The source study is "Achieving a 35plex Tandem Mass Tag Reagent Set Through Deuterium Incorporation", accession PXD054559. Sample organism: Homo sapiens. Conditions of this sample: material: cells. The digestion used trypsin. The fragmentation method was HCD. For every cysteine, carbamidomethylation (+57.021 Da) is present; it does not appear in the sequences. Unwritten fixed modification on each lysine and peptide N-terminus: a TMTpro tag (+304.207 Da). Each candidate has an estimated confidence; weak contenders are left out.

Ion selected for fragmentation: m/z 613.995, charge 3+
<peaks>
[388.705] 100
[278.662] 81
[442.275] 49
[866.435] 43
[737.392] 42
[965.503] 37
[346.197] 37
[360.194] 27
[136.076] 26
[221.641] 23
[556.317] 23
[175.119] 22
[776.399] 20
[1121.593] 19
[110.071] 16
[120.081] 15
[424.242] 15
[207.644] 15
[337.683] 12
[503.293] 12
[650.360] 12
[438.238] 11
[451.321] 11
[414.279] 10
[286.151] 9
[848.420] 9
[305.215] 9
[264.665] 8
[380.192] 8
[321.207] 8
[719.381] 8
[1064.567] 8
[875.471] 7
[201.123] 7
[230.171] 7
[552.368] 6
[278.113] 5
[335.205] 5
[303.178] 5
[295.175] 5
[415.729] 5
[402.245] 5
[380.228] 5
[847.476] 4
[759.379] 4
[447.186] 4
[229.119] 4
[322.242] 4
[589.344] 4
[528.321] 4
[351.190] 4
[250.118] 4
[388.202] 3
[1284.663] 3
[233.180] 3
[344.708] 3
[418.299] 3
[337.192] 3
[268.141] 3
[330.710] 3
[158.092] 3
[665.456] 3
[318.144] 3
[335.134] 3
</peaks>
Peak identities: 110.071 (immonium H), 120.081 (immonium F), 136.076 (immonium Y), 158.092 (y1-NH3), 175.119 (y1), 201.123 (int(TV)), 221.641 (b1(2+)), 229.119 (int(VE)), 250.118 (int(NY-CO)), 278.113 (int(NY)), 278.662 (b2(2+)), 286.151 (y2-NH3), 303.178 (y2), 305.215 (tag ion), 335.134 (int(NYG)), 351.190 (b3-H2O(2+)), 360.194 (b3(2+)), 380.192 (b4-NH3(2+)), 388.705 (b4(2+)), 402.245 (y3), 414.279 (a1), 438.238 (b5(2+)), 442.275 (b1), 503.293 (y4), 528.321 (a2), 556.317 (b2), 650.360 (y5), 719.381 (b3), 737.392 (y6), 759.379 (b4-NH3), 776.399 (b4), 847.476 (a5), 848.420 (y7-H2O), 866.435 (y7), 875.471 (b5), 965.503 (y8), 1064.567 (y9), 1121.593 (y10), 1284.663 (y11)
First choice: HNYGVVESFTVQR
ID confidence: confident
Modifications: only the fixed ones
Elemental formula: C76[13C]7H127N21[15N]2O24
Backbone bonds with an ion: 12 of 12
Protein: HLA class II histocompatibility antigen, DRB1 beta chain (HLA-DRB1, P01911)
Location: 110-122
Organism: Homo sapiens
Observed mass: 1838.963 Da